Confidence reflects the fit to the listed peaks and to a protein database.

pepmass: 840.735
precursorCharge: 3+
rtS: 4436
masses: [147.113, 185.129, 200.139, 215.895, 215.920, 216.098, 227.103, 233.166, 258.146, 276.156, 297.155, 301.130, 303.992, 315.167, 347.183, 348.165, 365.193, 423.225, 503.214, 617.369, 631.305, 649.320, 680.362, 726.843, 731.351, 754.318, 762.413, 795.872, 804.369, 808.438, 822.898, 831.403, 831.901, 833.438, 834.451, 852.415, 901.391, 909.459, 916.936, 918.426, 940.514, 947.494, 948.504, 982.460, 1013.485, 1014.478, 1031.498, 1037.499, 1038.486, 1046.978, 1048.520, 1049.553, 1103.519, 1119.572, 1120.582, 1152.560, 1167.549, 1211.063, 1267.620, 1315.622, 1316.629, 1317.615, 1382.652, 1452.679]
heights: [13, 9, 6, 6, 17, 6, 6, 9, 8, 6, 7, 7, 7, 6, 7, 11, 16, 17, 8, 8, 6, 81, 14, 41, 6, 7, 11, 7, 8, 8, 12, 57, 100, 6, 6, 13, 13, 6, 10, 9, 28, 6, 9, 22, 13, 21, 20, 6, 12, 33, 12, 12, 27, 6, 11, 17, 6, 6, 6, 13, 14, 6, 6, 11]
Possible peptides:
#1 VSQLEMELEEERNNSDLLSER (99%)
PTMs: none
Calculated mass: 2519.1810 Da
Intensity explained: 18%
Bonds covered: 9 of 20
From protein: Cingulin like 1 (CGNL1, G5E5V6)
Location: 1061-1081
Organism: Bos taurus
Fragment matches: 297.155 (b3-H2O) | 315.167 (b3) | 731.351 (y12++) | 795.872 (y13++) | 852.415 (y14++) | 916.936 (y15++) | 982.460 (y16++) | 1046.978 (y17++) | 1103.519 (y18++) | 1167.549 (y19++) | 1211.063 (y20++) | 1315.622 (y11-NH3) | 1316.629 (y11-NH3 isotope)
Likely co-fragmented peptide: QVHYNEFIPEFEK, 2+, precursor 840.41. Ions: 147.113 (y1) | 276.156 (y2) | 365.193 (b3) | 423.225 (y3) | 649.320 (y5) | 1031.498 (b8) | 1152.560 (y9) | 1452.679 (y11)

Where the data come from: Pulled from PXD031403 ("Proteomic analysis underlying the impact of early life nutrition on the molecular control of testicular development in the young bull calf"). The specimen is from Bos taurus. Recorded for this sample: material: testes parenchyma. Proteins were proteolysed with trypsin. Acquired on Q Exactive with HCD.